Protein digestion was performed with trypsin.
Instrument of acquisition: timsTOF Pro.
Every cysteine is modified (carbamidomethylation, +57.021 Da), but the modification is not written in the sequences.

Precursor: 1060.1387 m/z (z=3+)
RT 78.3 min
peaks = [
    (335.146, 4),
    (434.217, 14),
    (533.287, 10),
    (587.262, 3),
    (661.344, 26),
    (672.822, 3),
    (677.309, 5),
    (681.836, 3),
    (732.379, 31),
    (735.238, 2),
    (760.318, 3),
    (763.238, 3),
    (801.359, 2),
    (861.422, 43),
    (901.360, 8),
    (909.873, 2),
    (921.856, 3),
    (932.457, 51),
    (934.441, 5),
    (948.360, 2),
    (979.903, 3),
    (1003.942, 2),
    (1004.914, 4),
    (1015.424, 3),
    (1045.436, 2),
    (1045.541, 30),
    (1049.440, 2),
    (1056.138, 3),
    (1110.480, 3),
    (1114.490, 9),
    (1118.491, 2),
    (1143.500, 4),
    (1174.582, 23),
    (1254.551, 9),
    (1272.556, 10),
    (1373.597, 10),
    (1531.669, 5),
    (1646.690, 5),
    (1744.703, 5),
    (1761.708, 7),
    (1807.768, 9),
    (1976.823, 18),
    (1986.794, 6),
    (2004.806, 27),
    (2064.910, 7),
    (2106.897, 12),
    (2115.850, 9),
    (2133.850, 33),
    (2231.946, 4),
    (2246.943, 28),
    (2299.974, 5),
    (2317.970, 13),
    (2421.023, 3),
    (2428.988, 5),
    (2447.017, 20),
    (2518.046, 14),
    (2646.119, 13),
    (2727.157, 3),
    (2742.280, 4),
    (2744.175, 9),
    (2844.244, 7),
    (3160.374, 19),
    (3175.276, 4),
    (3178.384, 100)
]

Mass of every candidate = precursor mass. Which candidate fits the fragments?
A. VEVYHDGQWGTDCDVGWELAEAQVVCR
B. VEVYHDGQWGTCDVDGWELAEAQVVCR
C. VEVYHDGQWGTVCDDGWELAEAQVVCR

VEVYHDGQWGTVCDDGWELAEAQVVCR, candidate C. The matched b and y ions number 22 for A, 23 for B and 25 for C.

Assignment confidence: firm, 99%
Fragment assignments: y2 at 335.146 | y3 at 434.217 | y4 at 533.287 | y5 at 661.344 | b12-H2O^2 at 677.309 | y6 at 732.379 | y7 at 861.422 | b16-NH3^2 at 901.360 | b16^2 at 909.873 | y8 at 932.457 | y9 at 1045.541 | b9 at 1114.490 | y10 at 1174.582 | b11-H2O at 1254.551 | b11 at 1272.556 | b13 at 1531.669 | b14 at 1646.690 | b15-NH3 at 1744.703 | b15 at 1761.708 | y15 at 1807.768 | a17 at 1976.823 | b17-H2O at 1986.794 | b17 at 2004.806 | y18 at 2064.910 | b18-H2O at 2115.850 | b18 at 2133.850 | b19 at 2246.943 | b20-H2O at 2299.974 | b20 at 2317.970 | b21-H2O at 2428.988 | b21 at 2447.017 | b22 at 2518.046 | b23 at 2646.119 | b24-H2O at 2727.157 | b25 at 2844.244 | prec at 3178.384